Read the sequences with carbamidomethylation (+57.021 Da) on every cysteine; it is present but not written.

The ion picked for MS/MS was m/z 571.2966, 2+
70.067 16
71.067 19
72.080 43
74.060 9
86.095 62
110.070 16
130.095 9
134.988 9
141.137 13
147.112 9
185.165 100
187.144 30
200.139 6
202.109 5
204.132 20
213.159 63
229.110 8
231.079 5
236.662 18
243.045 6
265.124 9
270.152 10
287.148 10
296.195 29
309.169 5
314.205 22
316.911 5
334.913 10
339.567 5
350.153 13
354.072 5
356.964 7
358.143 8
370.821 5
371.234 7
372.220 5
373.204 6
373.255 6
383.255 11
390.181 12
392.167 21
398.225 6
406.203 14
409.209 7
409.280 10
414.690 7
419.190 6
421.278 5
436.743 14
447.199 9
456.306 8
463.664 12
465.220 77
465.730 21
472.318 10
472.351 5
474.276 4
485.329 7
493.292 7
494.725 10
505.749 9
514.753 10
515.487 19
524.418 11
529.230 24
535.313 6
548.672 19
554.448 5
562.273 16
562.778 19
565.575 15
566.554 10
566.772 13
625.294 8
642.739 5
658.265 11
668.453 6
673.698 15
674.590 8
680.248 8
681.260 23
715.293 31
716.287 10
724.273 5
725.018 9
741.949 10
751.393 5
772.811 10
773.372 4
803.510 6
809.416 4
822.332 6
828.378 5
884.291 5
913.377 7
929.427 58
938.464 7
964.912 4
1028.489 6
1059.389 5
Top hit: LVTLGEHGCR (99%)
Observed mass: 1140.579 Da; Cleavage: one end was not made by the enzyme; Residues whose order the peaks leave open: G8-R10
Assignments: 392.167 [y3], 529.230 [y4], 658.265 [y5], 715.293 [y6], 828.378 [y7], 414.690 [y7++], 929.427 [y8], 465.220 [y8++], 1028.489 [y9], 514.753 [y9++], 213.159 [b2], 314.205 [b3], 505.749 [y9-H2O++], 296.195 [b3-H2O], 409.280 [b4-H2O], 185.165 [a2], 562.778 [parent-NH3++], 72.080 [Imm-V], 74.060 [Imm-T], 86.095 [Imm-L/I], 110.070 [Imm-H]

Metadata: The analysed material came from Morus alba. The sample: material: suspension culture cells; extract: total protein, phenol extraction, tryptic digest; treatment: control (unelicited); time: 72 h. Proteolysis was carried out with trypsin. Fragmentation: CID; instrument: 6550 iFunnel Q-TOF LC/MS.